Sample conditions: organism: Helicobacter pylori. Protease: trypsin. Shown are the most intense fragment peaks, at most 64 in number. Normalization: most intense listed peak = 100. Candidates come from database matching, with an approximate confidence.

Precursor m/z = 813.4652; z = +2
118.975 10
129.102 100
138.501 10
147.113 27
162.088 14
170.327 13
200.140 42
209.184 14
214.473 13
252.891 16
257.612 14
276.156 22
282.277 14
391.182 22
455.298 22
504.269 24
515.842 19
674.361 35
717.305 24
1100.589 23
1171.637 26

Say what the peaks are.
147.113 is y1 +K; 276.156 is y2 +E; 391.182 is y3 +D; 504.269 is y4 +I; 1100.589 is y10; 1171.637 is y11 +A; 200.140 is b2 +KA; 455.298 is b5 +AAL; 129.102 is y1-H2O

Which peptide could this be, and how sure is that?
KAAALANAQLGLIDEK
Assignment confidence: confident, 99%